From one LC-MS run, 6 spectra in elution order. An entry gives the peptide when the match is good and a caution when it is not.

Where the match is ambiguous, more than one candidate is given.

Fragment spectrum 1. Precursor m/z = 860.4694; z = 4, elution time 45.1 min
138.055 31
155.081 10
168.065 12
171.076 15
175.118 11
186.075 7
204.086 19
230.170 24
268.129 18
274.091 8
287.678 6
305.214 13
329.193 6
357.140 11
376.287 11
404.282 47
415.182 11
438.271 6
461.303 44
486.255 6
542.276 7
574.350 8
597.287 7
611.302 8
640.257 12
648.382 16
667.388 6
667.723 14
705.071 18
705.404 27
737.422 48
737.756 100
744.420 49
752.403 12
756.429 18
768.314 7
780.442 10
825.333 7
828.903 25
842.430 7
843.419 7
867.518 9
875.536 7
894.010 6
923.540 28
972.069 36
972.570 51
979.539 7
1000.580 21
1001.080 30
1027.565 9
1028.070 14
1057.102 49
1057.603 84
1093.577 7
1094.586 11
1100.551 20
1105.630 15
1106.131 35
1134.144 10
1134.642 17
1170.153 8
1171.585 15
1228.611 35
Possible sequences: {"[TMTpro]-VGP[Oxidation]P[Oxidation]GPSGNAGPP[Oxidation]GPP[Oxidation]GP[Oxidation]AGK[TMTpro]EGGK[TMTpro]GPR": "very low", "[TMTpro]-VGP[Oxidation]P[Oxidation]GPSGNAGPP[Oxidation]GP[Oxidation]P[Oxidation]GPAGK[TMTpro]EGGK[TMTpro]GPR": "very low", "[TMTpro]-VGP[Oxidation]P[Oxidation]GPSGNAGP[Oxidation]P[Oxidation]GPP[Oxidation]GPAGK[TMTpro]EGGK[TMTpro]GPR": "very low", "[TMTpro]-VGP[Oxidation]P[Oxidation]GP[Oxidation]SGNAGPP[Oxidation]GPP[Oxidation]GPAGK[TMTpro]EGGK[TMTpro]GPR": "very low"}
The site of the modification is ambiguous.
Ion assignments, assuming the first:
* 744.420 = b5+
* 404.282 = b1+
* 461.303 = b2+
* 305.214 = cleaved tag
* 175.118 = y1+
* 376.287 = a1+
* 574.350 = b3+
* 875.536 = y6+
* 438.271 = y6++
* 329.193 = y3+

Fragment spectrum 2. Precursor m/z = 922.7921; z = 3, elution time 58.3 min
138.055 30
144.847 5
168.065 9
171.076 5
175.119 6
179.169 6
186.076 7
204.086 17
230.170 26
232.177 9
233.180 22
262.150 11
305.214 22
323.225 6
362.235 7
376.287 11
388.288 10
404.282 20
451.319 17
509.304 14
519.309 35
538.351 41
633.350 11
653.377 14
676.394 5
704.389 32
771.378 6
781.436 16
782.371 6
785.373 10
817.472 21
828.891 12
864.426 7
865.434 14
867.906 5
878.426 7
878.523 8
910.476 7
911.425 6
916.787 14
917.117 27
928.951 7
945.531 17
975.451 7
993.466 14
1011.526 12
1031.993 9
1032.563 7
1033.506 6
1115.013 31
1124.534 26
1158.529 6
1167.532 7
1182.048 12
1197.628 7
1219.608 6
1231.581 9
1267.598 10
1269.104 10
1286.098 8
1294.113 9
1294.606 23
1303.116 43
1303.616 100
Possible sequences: {"[TMTpro]-VDNALQSGNSQESVTEQDSK[TMTpro] + a sodium ion in place of a proton (+21.982 Da) (site open)": "high"}
Ion assignments:
* 538.351 = y2+
* 519.309 = b2+
* 704.389 = b4+
* 917.117 = p-NH3+++
* 1124.534 = y18++
* 305.214 = cleaved tag
* 817.472 = b5+
* 404.282 = b1+
* 945.531 = b6+
* 451.319 = y1+
* 781.436 = y4+
* 653.377 = y3+
* 916.787 = p-H2O+++
* 1182.048 = y19++
* 1011.526 = y6+
* 633.350 = b3+
* 376.287 = a1+
* 1031.993 = y16++
* 975.451 = y15++
* 1032.563 = b7+
* 910.476 = y5+
* 1197.628 = y8+
* 911.425 = y14++
* 782.371 = y11++
* 676.394 = a4+
* 867.906 = y13++

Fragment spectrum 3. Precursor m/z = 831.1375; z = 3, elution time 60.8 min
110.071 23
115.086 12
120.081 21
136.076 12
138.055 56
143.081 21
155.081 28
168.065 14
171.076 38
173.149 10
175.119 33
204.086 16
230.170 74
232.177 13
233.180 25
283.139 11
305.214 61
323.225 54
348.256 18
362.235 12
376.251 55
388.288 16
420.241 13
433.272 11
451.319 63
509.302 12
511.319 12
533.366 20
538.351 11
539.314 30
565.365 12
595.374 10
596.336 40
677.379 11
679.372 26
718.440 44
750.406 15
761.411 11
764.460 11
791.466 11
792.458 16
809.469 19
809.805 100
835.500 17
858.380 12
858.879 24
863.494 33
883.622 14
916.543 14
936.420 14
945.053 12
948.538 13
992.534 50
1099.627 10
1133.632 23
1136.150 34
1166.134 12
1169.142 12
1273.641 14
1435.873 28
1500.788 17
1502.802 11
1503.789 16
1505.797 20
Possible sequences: {"[TMTpro]-AYGPGIEPTGN[Deamidated]M[Oxidation]VK[TMTpro]K[TMTpro]": "high"}
Ion assignments:
* 809.805 = p-CH4SO+++
* 451.319 = y1+
* 305.214 = cleaved tag
* 376.251 = b1+
* 992.534 = b7+
* 596.336 = b3+
* 863.494 = b6+
* 539.314 = b2+
* 1435.873 = y8-CH4SO+
* 533.366 = y4-CH4SO++
* 348.256 = a1+
* 835.500 = a6+
* 750.406 = b5+
* 883.622 = y2+
* 916.543 = y12-CH4SO++
* 948.538 = y12++
* 136.076 = immonium Y
* 565.365 = y4++
* 511.319 = a2+

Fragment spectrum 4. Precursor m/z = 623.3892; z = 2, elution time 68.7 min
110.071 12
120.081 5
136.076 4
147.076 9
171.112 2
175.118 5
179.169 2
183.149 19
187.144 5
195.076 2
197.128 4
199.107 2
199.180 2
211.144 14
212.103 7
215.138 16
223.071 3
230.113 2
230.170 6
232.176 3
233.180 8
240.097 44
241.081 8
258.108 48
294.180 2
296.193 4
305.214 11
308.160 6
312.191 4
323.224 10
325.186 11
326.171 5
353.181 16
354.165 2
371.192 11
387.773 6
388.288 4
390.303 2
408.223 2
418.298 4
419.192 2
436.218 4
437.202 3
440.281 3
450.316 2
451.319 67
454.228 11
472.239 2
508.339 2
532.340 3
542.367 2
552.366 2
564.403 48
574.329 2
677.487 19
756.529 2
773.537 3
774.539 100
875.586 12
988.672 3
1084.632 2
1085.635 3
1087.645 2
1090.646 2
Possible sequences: {"EQLTPLIK[TMTpro]": "very high"}
Ion assignments:
* 774.539 = y4+
* 451.319 = y1+
* 258.108 = b2+
* 564.403 = y2+
* 240.097 = b2-H2O+
* 677.487 = y3+
* 183.149 = int(PL-CO)
* 353.181 = b3-H2O+
* 215.138 = int(LT)
* 211.144 = int(PL)
* 875.586 = y5+
* 371.192 = b3+
* 454.228 = b4-H2O+
* 305.214 = cleaved tag
* 241.081 = b2-NH3+
* 387.773 = y4++
* 187.144 = int(LT-CO)
* 197.128 = int(LT-H2O)
* 312.191 = int(LTP)
* 988.672 = y6+
* 354.165 = b3-NH3+
* 199.107 = int(TP)
* 472.239 = b4+
* 230.113 = a2+
* 294.180 = int(LTP-H2O)
* 756.529 = y4-H2O+
* 171.112 = int(TP-CO)

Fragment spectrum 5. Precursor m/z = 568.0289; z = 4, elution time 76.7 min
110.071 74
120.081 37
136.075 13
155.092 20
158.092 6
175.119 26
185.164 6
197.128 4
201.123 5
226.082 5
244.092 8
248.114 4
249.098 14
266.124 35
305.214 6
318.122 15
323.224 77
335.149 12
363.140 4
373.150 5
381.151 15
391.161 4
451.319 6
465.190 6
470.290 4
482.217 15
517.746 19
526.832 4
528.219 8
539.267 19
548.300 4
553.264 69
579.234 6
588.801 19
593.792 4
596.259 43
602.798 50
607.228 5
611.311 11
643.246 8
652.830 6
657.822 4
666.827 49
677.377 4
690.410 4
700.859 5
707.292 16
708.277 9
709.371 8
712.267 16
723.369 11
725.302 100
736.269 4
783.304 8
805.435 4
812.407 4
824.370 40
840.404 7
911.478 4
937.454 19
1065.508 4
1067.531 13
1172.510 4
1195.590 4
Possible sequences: {"[TMTpro]-HQDFN[Deamidated]SAVQLVENFC[Carbamidomethyl]R": "moderate", "[TMTpro]-HQ[Deamidated]DFNSAVQLVENFC[Carbamidomethyl]R": "very low"}
The site of the modification is ambiguous.
Ion assignments, assuming the first:
* 725.302 = y5+
* 110.071 = immonium H
* 553.264 = b7++
* 602.798 = b8++
* 666.827 = b9++
* 596.259 = y4+
* 824.370 = y6+
* 120.081 = immonium F
* 175.119 = y1+
* 937.454 = y7+
* 517.746 = b6++
* 707.292 = y5-H2O+
* 318.122 = y2-NH3+
* 482.217 = y3+
* 335.149 = y2+
* 723.369 = b10++
* 708.277 = y5-NH3+
* 244.092 = int(QD)
* 465.190 = y3-NH3+
* 579.234 = y4-NH3+
* 158.092 = y1-NH3+
* 305.214 = cleaved tag
* 391.161 = int(QDF)
* 657.822 = b9-H2O++
* 593.792 = b8-H2O++
* 1065.508 = y8+

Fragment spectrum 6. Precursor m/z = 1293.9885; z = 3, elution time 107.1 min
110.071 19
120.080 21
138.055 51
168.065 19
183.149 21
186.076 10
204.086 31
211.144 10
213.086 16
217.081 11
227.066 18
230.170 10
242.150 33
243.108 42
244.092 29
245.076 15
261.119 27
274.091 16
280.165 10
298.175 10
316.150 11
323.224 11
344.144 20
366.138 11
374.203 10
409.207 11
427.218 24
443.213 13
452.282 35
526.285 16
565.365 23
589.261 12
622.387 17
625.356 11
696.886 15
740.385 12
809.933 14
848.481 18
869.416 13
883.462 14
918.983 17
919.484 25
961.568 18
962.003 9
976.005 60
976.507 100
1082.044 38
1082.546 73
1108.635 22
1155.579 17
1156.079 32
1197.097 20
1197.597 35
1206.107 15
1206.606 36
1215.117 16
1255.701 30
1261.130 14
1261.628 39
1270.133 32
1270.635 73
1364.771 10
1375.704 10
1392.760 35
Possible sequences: {"[TMTpro]-FLGPEIFFHPEFANPDFTQPISEVVDEVIQN": "very high"}
Ion assignments:
* 976.507 = b14++ 13C
* 1270.635 = b19++ 13C
* 1082.546 = b16++ 13C
* 976.005 = b14++
* 243.108 = y2-H2O+
* 1261.628 = b19-NH3++
* 1082.044 = b16++
* 1206.606 = b18++ 13C
* 1392.760 = b9+
* 452.282 = b1+
* 1197.597 = b18-NH3++
* 242.150 = int(IQ)
* 1156.079 = b17++ 13C
* 1270.133 = b19++
* 1255.701 = b8+
* 244.092 = y2-NH3+
* 261.119 = y2+
* 919.484 = b13++ 13C
* 427.218 = int(PISE)
* 565.365 = b2+
* 1108.635 = b7+
* 120.080 = immonium F
* 183.149 = int(PI-CO)
* 1197.097 = b18-H2O++
* 344.144 = int(VDE)
* 110.071 = immonium H
* 961.568 = b6+
* 848.481 = b5+
* 227.066 = int(DE-H2O)
* 918.983 = b13++
* 622.387 = b3+
* 1155.579 = b17++
* 526.285 = int(PISEV)
* 213.086 = int(PD)
* 696.886 = b9++
* 245.076 = int(DE)
* 1206.107 = b18++
* 809.933 = b11++
* 1261.130 = b19-H2O++
* 883.462 = b12++
* 443.213 = int(EVVD)
* 589.261 = int(PDFTQ)
* 217.081 = int(SE)
* 316.150 = int(SEV)
* 625.356 = int(PISEVV)
* 211.144 = int(PI)
* 1364.771 = a9+
* 298.175 = int(PIS)
* 374.203 = y3+
* 280.165 = int(PIS-H2O)

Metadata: The sample was prepared from Homo sapiens. Proteolytic enzyme: trypsin. For these measurements the instrument was Orbitrap Exploris 480 and fragmentation was done by HCD.